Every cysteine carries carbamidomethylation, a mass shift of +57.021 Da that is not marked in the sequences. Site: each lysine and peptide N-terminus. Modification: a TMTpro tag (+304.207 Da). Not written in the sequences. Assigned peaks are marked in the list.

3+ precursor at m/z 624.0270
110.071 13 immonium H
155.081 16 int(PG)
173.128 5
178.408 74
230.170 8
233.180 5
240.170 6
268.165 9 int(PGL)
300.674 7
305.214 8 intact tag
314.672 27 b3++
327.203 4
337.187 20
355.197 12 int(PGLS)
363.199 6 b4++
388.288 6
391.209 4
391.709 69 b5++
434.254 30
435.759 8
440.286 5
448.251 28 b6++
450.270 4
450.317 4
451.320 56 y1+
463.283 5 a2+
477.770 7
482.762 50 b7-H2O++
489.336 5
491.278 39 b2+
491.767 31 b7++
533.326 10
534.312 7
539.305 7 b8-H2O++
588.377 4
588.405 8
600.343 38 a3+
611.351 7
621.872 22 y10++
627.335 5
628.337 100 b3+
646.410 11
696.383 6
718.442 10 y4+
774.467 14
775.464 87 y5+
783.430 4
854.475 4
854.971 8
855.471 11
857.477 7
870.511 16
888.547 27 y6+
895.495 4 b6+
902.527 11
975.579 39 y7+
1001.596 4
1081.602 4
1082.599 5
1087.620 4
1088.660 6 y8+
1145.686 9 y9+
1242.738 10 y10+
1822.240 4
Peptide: GEHPGLSIGD[Dehydrated]VAK [very likely]
Elemental formula: C71[13C]14H138N18[15N]4O24
Monoisotopic mass: 1869.0605 Da
Mass error: -0.7 ppm
Explained intensity: 67%
Cleavages seen: 9 of 12
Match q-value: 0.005
Measured neutral mass: 1869.059 Da

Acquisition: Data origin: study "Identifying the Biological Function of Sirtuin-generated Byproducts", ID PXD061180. Material from Homo sapiens was analysed. Recorded for this sample: strain: HCT116; material: cell lysate; extract: soluble fraction after 48-58 °C heat gradient; multiplexed treatments: water control, O-acetyl-ADP-ribose, ADP-ribose, nicotinamide, NAD, AMP (1 mM each). The peptides result from digestion with trypsin. MS/MS on Orbitrap Fusion Lumos, fragmentation by HCD.